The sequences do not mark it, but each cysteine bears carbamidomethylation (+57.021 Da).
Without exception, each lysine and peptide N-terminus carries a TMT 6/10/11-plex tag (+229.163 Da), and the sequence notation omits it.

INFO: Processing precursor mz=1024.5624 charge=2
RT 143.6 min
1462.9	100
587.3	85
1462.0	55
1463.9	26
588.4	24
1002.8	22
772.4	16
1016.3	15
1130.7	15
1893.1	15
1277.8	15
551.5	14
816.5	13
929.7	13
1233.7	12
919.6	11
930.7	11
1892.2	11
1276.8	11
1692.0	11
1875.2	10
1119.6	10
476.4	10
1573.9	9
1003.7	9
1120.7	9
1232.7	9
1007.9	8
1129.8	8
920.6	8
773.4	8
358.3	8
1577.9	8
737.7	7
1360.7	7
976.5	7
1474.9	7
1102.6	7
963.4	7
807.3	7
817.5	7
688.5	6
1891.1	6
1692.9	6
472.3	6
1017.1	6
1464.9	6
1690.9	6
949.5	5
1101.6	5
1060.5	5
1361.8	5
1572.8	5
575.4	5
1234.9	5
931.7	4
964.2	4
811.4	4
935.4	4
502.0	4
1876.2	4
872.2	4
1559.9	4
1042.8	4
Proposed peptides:
- QNDGQFTVIQLVGMLR [confident]
Modifications: only the fixed ones; Monoisotopic mass: 2047.1087 Da; Backbone bonds with an ion: 10 of 15; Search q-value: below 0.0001
What each peak is:
b1: 358.3
b2: 472.3
y4: 476.4
y5: 575.4
b3: 587.3
b3 iso1: 588.4
y6: 688.5
b5: 772.4
b5 iso1: 773.4
y7: 816.5
y7 iso1: 817.5
b6: 919.6
b6 iso1: 920.6
y8: 929.7
b8-H2O: 1101.6
b8-NH3: 1102.6
b8: 1119.6
b8 iso1: 1120.7
y10: 1129.8
b9: 1232.7
y11: 1276.8
b10: 1360.7
b10 iso1: 1361.8
y13: 1462.0
y14-NH3: 1559.9
b12: 1572.8
y15: 1690.9

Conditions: The material is from Homo sapiens. Enzyme: trypsin. Instrument: Orbitrap Fusion, CID. Fragment masses are of low resolution, good to about 0.5 m/z.